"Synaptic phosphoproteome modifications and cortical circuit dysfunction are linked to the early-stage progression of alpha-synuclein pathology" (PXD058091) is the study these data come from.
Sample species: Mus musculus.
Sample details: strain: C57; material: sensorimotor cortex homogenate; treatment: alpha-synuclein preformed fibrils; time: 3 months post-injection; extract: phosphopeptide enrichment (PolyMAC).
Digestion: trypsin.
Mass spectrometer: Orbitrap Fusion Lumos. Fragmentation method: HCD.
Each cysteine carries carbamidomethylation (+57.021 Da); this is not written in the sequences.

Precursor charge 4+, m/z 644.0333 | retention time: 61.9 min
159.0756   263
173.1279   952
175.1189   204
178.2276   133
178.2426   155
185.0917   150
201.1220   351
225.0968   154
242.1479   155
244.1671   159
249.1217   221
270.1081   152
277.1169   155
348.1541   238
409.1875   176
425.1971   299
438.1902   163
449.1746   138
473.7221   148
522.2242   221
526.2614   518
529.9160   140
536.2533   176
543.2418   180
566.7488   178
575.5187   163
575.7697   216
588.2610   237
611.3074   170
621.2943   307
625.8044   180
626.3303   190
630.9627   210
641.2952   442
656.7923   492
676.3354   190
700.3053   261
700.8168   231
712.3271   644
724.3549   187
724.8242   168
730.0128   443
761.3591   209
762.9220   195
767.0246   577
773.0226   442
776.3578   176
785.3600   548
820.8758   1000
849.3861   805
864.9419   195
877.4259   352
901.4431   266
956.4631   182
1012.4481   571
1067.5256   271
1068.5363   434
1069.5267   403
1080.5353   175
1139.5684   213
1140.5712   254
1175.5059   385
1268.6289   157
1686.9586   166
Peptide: GTES(ph)LDHLAGLSHYYHADTSYR (high, 85%); GT(ph)ESLDHLAGLSHYYHADTSYR (very low, 15%)
Molecular formula: C109H158N31O40P
Precursor error: +0.8 ppm
Matched intensity: 52%
Bonds covered: 14 of 21
Source protein: Protein piccolo (Pclo, Q9QYX7)
Taxon: Mus musculus
Neutral mass: 2572.104 Da
Residues the ladder does not order: G1-T2, E3-D6, G10-L11, T19-Y21
Matched peaks (first sequence): 175.1189 y1 | 526.2614 y4 | 641.2952 y5 | 712.3271 y6 | 849.3861 y7 | 425.1971 y7(2+) | 1012.4481 y8 | 1175.5059 y9 | 588.2610 y9(2+) | 656.7923 y10(2+) | 438.1902 y10(3+) | 700.3053 y11(2+) | 785.3600 y13(2+) | 820.8758 y14(2+) | 877.4259 y15(2+) | 630.9627 y16(3+) | 159.0756 b2 | 348.1541 y6-NH3(2+) | 776.3578 y13-H2O(2+) | 270.1081 b3-H2O | 173.1279 int(LS-CO) | 201.1220 int(LS) | 225.0968 int(SH) | 242.1479 int(LAG)